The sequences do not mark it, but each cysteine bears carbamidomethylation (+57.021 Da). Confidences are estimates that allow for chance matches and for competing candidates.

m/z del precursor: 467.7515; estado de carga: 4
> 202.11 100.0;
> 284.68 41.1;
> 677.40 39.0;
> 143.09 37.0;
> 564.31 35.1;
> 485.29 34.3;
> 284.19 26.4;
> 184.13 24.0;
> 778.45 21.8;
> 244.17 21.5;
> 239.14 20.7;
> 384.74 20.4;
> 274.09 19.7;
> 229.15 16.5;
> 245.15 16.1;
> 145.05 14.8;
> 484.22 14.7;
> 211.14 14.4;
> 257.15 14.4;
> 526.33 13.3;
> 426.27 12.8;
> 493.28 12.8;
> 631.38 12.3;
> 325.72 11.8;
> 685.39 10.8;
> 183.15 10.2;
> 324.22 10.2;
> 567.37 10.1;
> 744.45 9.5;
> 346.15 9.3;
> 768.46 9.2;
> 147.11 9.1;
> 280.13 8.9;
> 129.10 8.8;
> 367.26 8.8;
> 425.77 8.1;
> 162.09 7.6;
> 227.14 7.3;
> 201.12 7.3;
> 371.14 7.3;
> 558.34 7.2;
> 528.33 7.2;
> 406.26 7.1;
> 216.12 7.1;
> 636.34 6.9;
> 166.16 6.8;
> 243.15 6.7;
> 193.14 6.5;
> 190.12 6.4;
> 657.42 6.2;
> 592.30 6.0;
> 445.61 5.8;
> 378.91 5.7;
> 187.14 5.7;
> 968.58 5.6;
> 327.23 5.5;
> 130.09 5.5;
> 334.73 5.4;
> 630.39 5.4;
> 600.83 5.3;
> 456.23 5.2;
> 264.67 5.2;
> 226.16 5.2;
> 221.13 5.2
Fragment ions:
147.11  y1
244.17  y2
744.45  y6
600.83  y10^2
636.34  y11^2
274.09  b2
371.14  b3
484.22  b4
129.10  y1-H2O
130.09  y1-NH3
226.16  y2-H2O
227.14  y2-NH3
456.23  a4
Interpretation: (+42.01)-ACPLLANDNILHHLPK
Match confidence: weak
Neutral mass: 1866.977 Da

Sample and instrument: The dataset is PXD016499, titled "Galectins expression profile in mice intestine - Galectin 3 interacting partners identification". The origin of the sample is Mus musculus. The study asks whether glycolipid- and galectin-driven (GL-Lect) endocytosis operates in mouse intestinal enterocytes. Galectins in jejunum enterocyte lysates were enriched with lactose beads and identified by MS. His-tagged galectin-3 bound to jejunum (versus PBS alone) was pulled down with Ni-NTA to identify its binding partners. Conditions of this sample: strain: C57BL/6; material: jejunum enterocytes. enzyme=trypsin. Fragmented using HCD.